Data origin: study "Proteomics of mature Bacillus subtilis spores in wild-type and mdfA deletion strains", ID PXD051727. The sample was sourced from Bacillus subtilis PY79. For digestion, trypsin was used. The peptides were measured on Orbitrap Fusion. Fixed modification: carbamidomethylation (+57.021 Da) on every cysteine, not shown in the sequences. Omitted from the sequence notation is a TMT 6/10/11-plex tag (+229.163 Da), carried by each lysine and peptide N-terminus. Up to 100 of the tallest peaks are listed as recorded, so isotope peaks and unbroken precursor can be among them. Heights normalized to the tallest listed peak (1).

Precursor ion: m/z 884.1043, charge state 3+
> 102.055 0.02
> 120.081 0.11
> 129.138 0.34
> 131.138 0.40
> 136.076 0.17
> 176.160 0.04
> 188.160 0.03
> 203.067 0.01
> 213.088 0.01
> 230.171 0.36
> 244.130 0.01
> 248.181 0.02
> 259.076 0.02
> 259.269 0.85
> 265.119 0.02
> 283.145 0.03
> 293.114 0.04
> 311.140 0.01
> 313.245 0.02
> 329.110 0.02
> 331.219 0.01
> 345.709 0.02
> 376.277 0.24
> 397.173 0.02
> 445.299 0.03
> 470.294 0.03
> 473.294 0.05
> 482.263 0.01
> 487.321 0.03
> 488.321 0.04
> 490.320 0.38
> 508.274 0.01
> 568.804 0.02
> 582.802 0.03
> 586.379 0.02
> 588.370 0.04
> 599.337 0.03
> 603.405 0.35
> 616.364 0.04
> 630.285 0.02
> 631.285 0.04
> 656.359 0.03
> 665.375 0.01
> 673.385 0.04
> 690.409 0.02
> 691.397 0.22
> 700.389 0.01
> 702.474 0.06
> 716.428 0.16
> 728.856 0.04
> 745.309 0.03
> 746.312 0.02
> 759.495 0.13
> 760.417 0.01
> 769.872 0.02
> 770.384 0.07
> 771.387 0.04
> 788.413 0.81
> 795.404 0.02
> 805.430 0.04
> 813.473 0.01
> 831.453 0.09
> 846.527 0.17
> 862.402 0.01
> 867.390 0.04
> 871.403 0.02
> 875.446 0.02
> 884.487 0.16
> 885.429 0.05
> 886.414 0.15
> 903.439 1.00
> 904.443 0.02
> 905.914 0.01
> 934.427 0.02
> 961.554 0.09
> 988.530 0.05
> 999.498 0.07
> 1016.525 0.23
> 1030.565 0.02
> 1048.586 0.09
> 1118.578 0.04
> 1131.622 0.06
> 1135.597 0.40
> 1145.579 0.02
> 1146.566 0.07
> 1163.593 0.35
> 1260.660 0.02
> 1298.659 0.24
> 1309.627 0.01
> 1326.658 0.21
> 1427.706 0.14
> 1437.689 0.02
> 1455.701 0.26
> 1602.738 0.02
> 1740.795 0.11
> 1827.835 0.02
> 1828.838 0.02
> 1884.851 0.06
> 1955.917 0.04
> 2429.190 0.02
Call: TREGN(deam)DLFYEM(ox)SDSGVINK
How sure: 0.98
PTMs: deamidation on N5 and oxidation on M11 | Chemical formula: C108[13C]8H182N26[15N]2O40S | Calculated monoisotopic mass: 2649.2998 Da | Precursor error: -3.3 ppm | Matched intensity: 76% | Bond coverage: 18 of 18 | Precursor neutral mass: 2649.291 Da | Residues the ladder does not order: none
Peak labels: 903.439 = b6+; 788.413 = b5+; 1135.597 = a8+; 131.138 = tag reporter; 490.320 = y2+; 230.171 = tag ion; 1163.593 = b8+; 603.405 = y3+; 129.138 = tag reporter; 1455.701 = b10+; 376.277 = y1+; 1298.659 = a9+; 1016.525 = b7+; 1326.658 = b9+; 846.527 = y6+; 136.076 = imm Y; 886.414 = b6-NH3+; 1427.706 = a10+; 759.495 = y5+; 1740.795 = b13-CH4SO+; 120.081 = imm F; 1048.586 = y8+; 961.554 = y7+; 999.498 = b7-NH3+; 1146.566 = b8-NH3+; 1131.622 = y9-CH4SO+; 702.474 = y4+; 1884.851 = b15-CH4SO+; 988.530 = a7+; 473.294 = y2-NH3+; 588.370 = a3+; 673.385 = b4+; 616.364 = b3+; 293.114 = int(YE); 487.321 = b2+; 283.145 = int(FY-CO); 470.294 = b2-NH3+; 656.359 = b4-NH3+; 599.337 = b3-NH3+; 875.446 = a6+; 1260.660 = y10-CH4SO+; 1145.579 = b8-H2O+; 265.119 = int(YE-CO); 586.379 = y3-NH3+; 1602.738 = b11+; 1827.835 = b14-CH4SO+; 904.443 = b6+ M+1; 102.055 = imm E; 1437.689 = b10-H2O+; 1828.838 = b14-CH4SO+ M+1; 244.130 = int(SGV); 760.417 = a5+; 331.219 = b1+; 1309.627 = b9-NH3+; 311.140 = int(FY); 203.067 = int(SD)